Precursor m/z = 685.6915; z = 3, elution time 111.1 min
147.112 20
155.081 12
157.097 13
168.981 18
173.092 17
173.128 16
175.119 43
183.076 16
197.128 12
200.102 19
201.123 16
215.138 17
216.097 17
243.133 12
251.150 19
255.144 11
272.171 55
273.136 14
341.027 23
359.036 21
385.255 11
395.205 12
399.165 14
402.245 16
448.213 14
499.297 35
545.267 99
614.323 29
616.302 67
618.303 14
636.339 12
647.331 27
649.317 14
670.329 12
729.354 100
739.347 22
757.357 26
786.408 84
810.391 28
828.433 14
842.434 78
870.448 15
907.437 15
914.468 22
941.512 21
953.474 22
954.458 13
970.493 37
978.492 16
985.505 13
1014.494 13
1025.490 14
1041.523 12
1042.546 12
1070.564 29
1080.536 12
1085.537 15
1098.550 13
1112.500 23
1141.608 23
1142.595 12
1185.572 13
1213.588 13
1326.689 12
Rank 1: VGSSMRPLLQ[Deamidated]AQGLAPSGER
Reliability: 99%
Modifications: deamidation on Q10
Chemical formula: C86H147N27O29S
Mass error: -2.5 ppm
Explained intensity: 36%
Bonds covered: 13 of 19
Order not fixed by the main ion series: S3-R6, P7-L8, S17-E19
What each peak is: 545.27 [y5]; 786.41 [y8]; 616.30 [y6]; 175.12 [y1]; 614.32 [y12++]; 1070.56 [b10]; 1141.61 [b11]; 914.47 [y9]; 941.51 [b9]; 216.10 [y4-NH3++]; 978.49 [y19++]; 448.21 [y4]; 273.14 [y5++]; 618.30 [b6]; 828.43 [b8]; 157.10 [b2]; 985.51 [y10]; 1326.69 [b13]

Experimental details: Species listed for the study: Macaca mulatta and Rattus norvegicus. Sample details: material: dorsolateral prefrontal cortex; time: 15.5 years of age; age group: young; extract: heat-stable fraction, total lysate (unenriched). Digestion: trypsin. MS used: Q Exactive.